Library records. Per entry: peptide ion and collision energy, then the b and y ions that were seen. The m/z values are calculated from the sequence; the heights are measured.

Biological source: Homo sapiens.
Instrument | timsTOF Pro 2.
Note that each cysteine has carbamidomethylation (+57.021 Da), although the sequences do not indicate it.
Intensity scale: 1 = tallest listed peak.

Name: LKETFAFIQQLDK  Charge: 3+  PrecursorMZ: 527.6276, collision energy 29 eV
m=262.140;h=0.525 [y2], m=371.229;h=0.293 [b3], m=372.716;h=0.319 [y6^2]
m=375.224;h=0.196 [y3], m=419.229;h=0.572 [b7^2], m=472.277;h=0.257 [b4]
m=503.282;h=0.460 [y4], m=619.345;h=0.304 [b5], m=631.341;h=1.000 [y5]
m=690.382;h=0.496 [b6], m=744.425;h=0.960 [y6], m=837.451;h=0.674 [b7]
m=891.493;h=0.301 [y7], m=950.535;h=0.246 [b8], m=962.531;h=0.257 [y8]
m=1206.652;h=0.170 [b10]

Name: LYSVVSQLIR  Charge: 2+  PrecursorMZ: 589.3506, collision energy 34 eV
m=277.155;h=0.141 [b2], m=364.187;h=0.286 [b3], m=401.287;h=0.089 [y3]
m=529.346;h=0.070 [y4], m=562.324;h=0.110 [b5], m=616.378;h=0.419 [y5]
m=649.356;h=0.062 [b6], m=715.446;h=0.492 [y6], m=814.515;h=0.163 [y7]
m=901.547;h=1.000 [y8], m=1064.610;h=0.088 [y9]

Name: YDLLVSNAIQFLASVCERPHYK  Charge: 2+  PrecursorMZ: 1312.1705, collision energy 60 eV
m=544.288;h=0.763 [y4], m=604.334;h=1.000 [b5], m=700.389;h=0.608 [y5]
m=1117.589;h=0.619 [b10], m=1175.563;h=0.237 [y9], m=1246.600;h=0.278 [y10]
m=1359.684;h=0.381 [y11]

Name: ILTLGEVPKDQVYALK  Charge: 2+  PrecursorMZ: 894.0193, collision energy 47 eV
m=260.197;h=0.638 [y2], m=328.223;h=0.693 [b3], m=331.234;h=1.000 [y3]
m=441.307;h=0.756 [b4], m=494.297;h=0.323 [y4], m=498.329;h=0.677 [b5]
m=593.366;h=0.590 [y5], m=627.371;h=0.851 [b6], m=721.424;h=0.725 [y6]
m=726.440;h=0.417 [b7], m=823.492;h=0.339 [b8], m=964.546;h=0.614 [y8]
m=1061.599;h=0.779 [y9], m=1289.710;h=0.079 [y11], m=1293.741;h=0.173 [b12]
m=1346.731;h=0.394 [y12], m=1527.842;h=0.307 [b14]

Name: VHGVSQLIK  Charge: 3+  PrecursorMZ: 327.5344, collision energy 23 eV
m=237.135;h=0.512 [b2], m=294.156;h=0.604 [b3], m=373.281;h=0.074 [y3]
m=393.224;h=0.521 [b4], m=501.340;h=1.000 [y4], m=608.315;h=0.554 [b6]
m=687.440;h=0.074 [y6]

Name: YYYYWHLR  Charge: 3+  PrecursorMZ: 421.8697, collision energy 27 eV
m=387.706;h=0.268 [y5^2], m=425.262;h=0.659 [y3], m=611.341;h=1.000 [y4]
m=774.405;h=0.275 [y5], m=937.468;h=0.471 [y6]

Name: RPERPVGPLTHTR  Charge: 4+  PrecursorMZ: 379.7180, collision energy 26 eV
m=254.161;h=0.418 [b2], m=276.167;h=0.835 [y2], m=318.682;h=0.498 [b5^2]
m=368.217;h=0.671 [b6^2], m=383.204;h=1.000 [b3], m=396.727;h=0.604 [b7^2]
m=413.226;h=0.391 [y3], m=445.254;h=0.498 [b8^2], m=501.796;h=0.511 [b9^2]
m=514.273;h=0.258 [y4], m=539.305;h=0.436 [b4], m=552.320;h=0.365 [b10^2]
m=627.357;h=0.307 [y5], m=631.852;h=0.360 [y11^2], m=636.358;h=0.462 [b5]
m=680.378;h=0.307 [y12^2], m=724.410;h=0.231 [y6], m=735.426;h=0.324 [b6]
m=781.432;h=0.249 [y7], m=880.500;h=0.213 [y8], m=977.553;h=0.040 [y9]